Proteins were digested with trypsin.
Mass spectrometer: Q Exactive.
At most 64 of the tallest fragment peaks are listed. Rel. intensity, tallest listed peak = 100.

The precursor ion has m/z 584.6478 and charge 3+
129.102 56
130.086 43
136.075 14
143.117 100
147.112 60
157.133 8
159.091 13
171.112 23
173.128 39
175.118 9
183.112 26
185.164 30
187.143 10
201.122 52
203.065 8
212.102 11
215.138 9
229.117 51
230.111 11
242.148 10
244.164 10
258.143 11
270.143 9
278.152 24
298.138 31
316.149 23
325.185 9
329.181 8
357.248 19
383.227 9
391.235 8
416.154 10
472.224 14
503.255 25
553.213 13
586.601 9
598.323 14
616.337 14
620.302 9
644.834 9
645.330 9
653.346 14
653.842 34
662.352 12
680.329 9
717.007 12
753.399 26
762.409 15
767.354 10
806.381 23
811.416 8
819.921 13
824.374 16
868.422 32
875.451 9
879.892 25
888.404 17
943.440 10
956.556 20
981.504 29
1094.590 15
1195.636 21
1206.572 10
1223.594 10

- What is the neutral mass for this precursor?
  1750.922 Da, obtained as 3 × (m/z − 1.00728).

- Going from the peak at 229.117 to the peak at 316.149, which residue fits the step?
  The observed gap, 87.032, agrees with the residue mass of serine (S), 87.032.

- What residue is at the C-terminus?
  That is lysine (K).

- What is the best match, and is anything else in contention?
  IDSIQTLIDHINNQK 99%

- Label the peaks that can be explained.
  129.102 y1-18, 130.086 y1-17, 147.112 y1, 187.143 internal TL-28, 201.122 a2, 203.065 internal DS, 212.102 internal QT-18, 215.138 internal TL, 229.117 b2, 230.111 internal QT, 242.148 internal IQ, 258.143 y2-17, 298.138 b3-18, 316.149 b3, 329.181 internal SIQ, 503.255 y4, 598.323 y10^2+, 616.337 y5, 653.346 y11-18^2+, 653.842 y11-17^2+, 662.352 y11^2+, 753.399 y6, 762.409 y13^2+, 811.416 y14-17^2+, 819.921 y14^2+, 868.422 y7, 981.504 y8, 1094.590 y9, 1195.636 y10

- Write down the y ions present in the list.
  y1, y4, y5, y6, y7, y8, y9, y10, y11, y13 and y14.